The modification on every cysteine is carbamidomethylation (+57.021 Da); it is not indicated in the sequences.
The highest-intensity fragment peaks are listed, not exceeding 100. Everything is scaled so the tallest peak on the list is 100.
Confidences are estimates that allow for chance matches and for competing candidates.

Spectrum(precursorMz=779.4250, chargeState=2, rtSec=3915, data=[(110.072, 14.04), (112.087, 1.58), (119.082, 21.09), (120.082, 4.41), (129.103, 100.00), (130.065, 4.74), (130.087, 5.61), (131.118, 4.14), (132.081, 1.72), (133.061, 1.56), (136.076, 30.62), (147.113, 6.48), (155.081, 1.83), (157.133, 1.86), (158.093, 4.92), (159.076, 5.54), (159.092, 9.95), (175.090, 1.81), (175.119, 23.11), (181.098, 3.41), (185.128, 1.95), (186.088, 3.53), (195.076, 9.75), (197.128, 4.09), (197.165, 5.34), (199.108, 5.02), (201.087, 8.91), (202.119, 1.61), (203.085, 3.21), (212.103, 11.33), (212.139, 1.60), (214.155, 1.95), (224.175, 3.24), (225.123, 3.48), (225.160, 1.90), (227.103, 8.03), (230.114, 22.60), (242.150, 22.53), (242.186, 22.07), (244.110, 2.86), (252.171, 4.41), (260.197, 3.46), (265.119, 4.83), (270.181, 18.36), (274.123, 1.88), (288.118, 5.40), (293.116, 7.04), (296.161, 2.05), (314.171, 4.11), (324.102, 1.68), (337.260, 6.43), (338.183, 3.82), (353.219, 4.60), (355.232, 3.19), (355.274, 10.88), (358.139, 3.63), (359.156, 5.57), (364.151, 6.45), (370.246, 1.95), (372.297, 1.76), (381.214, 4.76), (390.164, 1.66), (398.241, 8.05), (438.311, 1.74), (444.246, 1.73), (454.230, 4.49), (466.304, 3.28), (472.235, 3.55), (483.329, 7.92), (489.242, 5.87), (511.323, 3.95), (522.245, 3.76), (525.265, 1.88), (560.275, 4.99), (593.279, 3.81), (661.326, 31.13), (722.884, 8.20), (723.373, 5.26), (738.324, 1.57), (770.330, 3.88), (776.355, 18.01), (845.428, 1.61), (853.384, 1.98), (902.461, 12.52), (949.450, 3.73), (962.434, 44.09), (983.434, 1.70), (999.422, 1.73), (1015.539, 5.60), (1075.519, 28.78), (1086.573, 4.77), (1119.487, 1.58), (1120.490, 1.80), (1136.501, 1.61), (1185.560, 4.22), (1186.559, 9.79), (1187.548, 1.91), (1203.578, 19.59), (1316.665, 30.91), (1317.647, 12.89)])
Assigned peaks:
- y1 +R, 175.119
- y4 +GQE, 489.242
- y5 +A, 560.275
- y6 +T, 661.326
- y7 +D, 776.355
- y8 +W, 962.434
- y9 +I, 1075.519
- y10 +Q, 1203.578
- y11 +L, 1316.665
- y12^2 +K, 722.884
- b2 +IK, 242.186
- b3 +L, 355.274
- b4 +Q, 483.329
- y1-17, 158.093
- y10-18, 1185.560
- y10-17, 1186.559
- b2-18, 224.175
- b2-17, 225.160
- b3-18, 337.260
- b4-17, 466.304
- int(TAG-18), 212.103
- int(TAG), 230.114
- int(DTA), 288.118
- int(LQI), 355.232
- int(KLQ), 370.246
- imm(R-17), 112.087
- imm(W), 159.092
Match: IKLQIWDTAGQER
Assignment confidence: fair, 70%
Lower-ranked matches: IKIQLWDTAGQER, speculative, 15%; IKLQLWDTAGQER, speculative, 15%
The sequence fits with Ile and with Leu.

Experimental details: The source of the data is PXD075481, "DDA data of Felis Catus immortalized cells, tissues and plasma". The sample comes from Felis catus. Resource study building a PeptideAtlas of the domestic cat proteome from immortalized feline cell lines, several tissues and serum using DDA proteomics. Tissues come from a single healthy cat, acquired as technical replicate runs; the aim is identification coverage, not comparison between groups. Recorded for this sample: material: brain tissue; health: healthy. Protease used: trypsin. Spectra from Q Exactive HF, fragmentation method HCD.